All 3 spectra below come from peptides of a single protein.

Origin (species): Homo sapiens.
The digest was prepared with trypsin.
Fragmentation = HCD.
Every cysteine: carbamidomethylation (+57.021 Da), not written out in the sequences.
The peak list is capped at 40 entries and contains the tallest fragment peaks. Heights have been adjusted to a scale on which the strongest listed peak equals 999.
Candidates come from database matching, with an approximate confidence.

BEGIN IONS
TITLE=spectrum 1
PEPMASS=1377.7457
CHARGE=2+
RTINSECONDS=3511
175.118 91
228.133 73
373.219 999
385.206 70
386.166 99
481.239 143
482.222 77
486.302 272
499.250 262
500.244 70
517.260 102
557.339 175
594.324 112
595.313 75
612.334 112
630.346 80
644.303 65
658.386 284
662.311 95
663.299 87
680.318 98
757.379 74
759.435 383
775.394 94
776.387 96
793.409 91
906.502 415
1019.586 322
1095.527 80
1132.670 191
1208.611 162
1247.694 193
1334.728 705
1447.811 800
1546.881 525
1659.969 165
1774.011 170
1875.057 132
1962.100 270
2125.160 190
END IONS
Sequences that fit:
#1 INSTTLYSTNLVISDILFTTALPTR | confident
Assigned peaks:
m/z 175.118: y1
m/z 228.133: b2
m/z 373.219: y3
m/z 486.302: y4
m/z 499.250: b5-H2O
m/z 517.260: b5
m/z 557.339: y5
m/z 612.334: b6-H2O
m/z 630.346: b6
m/z 658.386: y6
m/z 759.435: y7
m/z 775.394: b7-H2O
m/z 776.387: b7-NH3
m/z 793.409: b7
m/z 906.502: y8
m/z 1019.586: y9
m/z 1095.527: b10
m/z 1132.670: y10
m/z 1208.611: b11
m/z 1247.694: y11
m/z 1334.728: y12
m/z 1447.811: y13
m/z 1546.881: y14
m/z 1659.969: y15
m/z 1774.011: y16
m/z 1875.057: y17
m/z 1962.100: y18
m/z 2125.160: y19

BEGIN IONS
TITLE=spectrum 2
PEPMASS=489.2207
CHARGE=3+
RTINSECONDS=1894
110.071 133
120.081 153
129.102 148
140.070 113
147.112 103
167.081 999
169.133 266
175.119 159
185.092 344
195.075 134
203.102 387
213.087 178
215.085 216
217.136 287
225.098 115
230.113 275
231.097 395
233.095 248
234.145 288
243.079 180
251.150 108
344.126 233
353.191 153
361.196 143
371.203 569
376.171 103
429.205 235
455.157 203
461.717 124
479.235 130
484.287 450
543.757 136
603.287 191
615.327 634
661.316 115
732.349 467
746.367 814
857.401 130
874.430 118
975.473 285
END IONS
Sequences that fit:
#1 EMTETQMMIHSK | confident
Assigned peaks:
m/z 110.071: imm H
m/z 129.102: y1-H2O
m/z 147.112: y1
m/z 203.102: int(TE-CO)
m/z 213.087: int(TE-H2O)
m/z 225.098: int(HS)
m/z 230.113: int(TQ)
m/z 231.097: int(TE)
m/z 233.095: a2
m/z 234.145: y2
m/z 243.079: b2-H2O
m/z 251.150: int(IH)
m/z 344.126: b3-H2O
m/z 353.191: y3-H2O
m/z 371.203: y3
m/z 376.171: int(MMI)
m/z 429.205: y7-NH3 2+
m/z 479.235: y8-H2O 2+
m/z 484.287: y4
m/z 543.757: y9-H2O 2+
m/z 603.287: y10 2+
m/z 615.327: y5
m/z 746.367: y6
m/z 857.401: y7-NH3
m/z 874.430: y7
m/z 975.473: y8

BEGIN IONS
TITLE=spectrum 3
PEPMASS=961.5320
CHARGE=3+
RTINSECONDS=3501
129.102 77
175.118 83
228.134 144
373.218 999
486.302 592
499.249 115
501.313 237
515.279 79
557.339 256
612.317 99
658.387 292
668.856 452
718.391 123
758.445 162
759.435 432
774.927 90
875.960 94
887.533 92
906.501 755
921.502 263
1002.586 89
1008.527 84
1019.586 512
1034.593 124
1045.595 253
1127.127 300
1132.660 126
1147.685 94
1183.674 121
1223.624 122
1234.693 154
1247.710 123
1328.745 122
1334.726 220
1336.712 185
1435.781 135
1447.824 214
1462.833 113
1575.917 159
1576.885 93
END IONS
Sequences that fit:
#1 KINSTTLYSTNLVISDILFTTALPTR | confident
Assigned peaks:
m/z 175.118: y1
m/z 228.134: int(IN)
m/z 373.218: y3
m/z 486.302: y4
m/z 557.339: y5
m/z 612.317: b11 2+
m/z 658.387: y6
m/z 668.856: b12 2+
m/z 718.391: b13 2+
m/z 758.445: b7
m/z 759.435: y7
m/z 774.927: b14 2+
m/z 875.960: b16 2+
m/z 906.501: y8
m/z 921.502: b8
m/z 1008.527: b9
m/z 1019.586: y9
m/z 1132.660: y10
m/z 1223.624: b11
m/z 1334.726: y12
m/z 1336.712: b12
m/z 1435.781: b13
m/z 1447.824: y13

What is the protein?
G-protein coupled receptor 183 (GPR183, P32249).

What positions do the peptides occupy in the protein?
KINSTTLYSTNLVISDILFTTALPTR (62-87), INSTTLYSTNLVISDILFTTALPTR (63-87), EMTETQMMIHSK (345-356).

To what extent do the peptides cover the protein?
Coverage by residue: 38 of 361 (11%).